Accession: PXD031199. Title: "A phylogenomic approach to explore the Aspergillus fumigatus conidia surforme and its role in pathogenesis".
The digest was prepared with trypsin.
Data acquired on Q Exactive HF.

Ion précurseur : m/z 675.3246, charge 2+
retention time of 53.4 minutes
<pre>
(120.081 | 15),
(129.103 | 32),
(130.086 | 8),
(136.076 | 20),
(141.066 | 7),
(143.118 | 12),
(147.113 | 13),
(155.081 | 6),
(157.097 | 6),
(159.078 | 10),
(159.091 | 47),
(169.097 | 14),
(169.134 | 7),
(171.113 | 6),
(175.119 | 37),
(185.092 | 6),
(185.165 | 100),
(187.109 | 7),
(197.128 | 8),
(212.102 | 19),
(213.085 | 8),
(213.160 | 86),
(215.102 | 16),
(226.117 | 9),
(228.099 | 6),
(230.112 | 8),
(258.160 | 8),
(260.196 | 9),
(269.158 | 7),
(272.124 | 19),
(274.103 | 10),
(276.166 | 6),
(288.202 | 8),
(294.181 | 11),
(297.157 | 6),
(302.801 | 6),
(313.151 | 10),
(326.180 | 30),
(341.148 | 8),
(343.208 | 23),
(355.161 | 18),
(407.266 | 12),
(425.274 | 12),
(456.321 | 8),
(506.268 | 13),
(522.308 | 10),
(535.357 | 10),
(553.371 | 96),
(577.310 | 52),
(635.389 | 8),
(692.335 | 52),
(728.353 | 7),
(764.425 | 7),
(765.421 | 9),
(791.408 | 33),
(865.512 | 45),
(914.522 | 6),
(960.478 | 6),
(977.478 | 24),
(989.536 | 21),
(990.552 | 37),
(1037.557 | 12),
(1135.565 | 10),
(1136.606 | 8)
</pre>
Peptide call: VDGTWVDAYPAR
Assignment confidence: high, 99%
Next best: nothing close
Elemental formula: C61H88N16O19; Neutral mass: 1348.635 Da; Termini: one end was not made by the enzyme; Order not shown by the fragments: V1-D2, P10-A11
Fragment ions: [(175.119, "y1 +R"), (343.208, "y3 +PA"), (506.268, "y4 +Y"), (577.310, "y5 +A"), (692.335, "y6 +D"), (791.408, "y7 +V"), (977.478, "y8 +W"), (1135.565, "y10 +GT"), (215.102, "b2 +VD"), (272.124, "b3 +G"), (326.180, "y3-NH3"), (355.161, "b4-H2O"), (187.109, "a2"), (274.103, "int(DGT)"), (136.076, "Y immonium"), (159.091, "W immonium")]